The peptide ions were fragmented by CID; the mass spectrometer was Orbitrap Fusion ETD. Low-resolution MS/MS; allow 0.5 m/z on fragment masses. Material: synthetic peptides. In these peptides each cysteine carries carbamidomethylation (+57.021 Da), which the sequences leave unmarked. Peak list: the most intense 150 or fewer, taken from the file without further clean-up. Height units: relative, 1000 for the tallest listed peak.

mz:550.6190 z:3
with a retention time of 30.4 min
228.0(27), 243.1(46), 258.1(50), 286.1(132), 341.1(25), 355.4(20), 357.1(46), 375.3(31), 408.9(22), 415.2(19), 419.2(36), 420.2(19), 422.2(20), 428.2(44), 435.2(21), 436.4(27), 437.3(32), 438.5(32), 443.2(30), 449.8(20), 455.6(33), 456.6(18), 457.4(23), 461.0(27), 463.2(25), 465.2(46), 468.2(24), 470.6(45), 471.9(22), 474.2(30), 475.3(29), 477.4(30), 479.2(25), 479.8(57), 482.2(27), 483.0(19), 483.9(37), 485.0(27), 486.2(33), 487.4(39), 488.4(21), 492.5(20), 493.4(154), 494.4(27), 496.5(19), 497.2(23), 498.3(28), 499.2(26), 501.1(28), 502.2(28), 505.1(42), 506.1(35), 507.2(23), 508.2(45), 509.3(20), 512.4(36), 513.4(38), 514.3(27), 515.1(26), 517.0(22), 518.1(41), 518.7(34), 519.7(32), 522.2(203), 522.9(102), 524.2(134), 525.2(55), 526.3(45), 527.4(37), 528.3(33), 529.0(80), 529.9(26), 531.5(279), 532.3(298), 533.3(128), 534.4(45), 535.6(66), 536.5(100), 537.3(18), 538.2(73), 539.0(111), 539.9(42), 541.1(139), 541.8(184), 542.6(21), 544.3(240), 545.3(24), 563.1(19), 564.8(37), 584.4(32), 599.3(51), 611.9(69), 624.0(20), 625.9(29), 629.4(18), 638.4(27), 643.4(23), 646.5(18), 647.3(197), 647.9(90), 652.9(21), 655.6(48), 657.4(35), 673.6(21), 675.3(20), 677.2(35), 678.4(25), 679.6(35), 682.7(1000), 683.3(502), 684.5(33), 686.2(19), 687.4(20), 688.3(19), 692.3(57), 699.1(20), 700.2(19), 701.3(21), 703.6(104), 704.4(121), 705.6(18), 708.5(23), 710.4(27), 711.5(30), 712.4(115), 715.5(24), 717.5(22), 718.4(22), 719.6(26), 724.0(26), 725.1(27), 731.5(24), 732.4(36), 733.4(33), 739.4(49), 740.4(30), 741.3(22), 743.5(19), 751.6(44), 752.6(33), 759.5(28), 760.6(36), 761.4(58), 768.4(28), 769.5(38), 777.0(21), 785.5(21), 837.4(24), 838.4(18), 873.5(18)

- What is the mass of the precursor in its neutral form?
  From (m/z − 1.00728) × 3 we get 1648.835 Da.

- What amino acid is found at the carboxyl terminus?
  Residue: arginine (R).

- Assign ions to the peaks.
  y4 522.2, y12(2+) 647.3, y13(2+) 682.7, y14(3+) 493.4, b3 286.1, b6 584.4

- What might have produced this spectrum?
  DGIAARGPGYGIM(+15.99)SIR
Chance of being right: 99%

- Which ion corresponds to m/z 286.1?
  The signal at m/z 286.1 corresponds to b3, namely the first 3 residues (DGI), charge 1+.

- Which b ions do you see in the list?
  b3 and b6.

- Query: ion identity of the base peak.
  m/z 682.7 is due to y13(2+), that is, the last 13 residues (AARGPGYGIMSIR), charge 2+.

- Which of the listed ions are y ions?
  y4, y12, y13 and y14.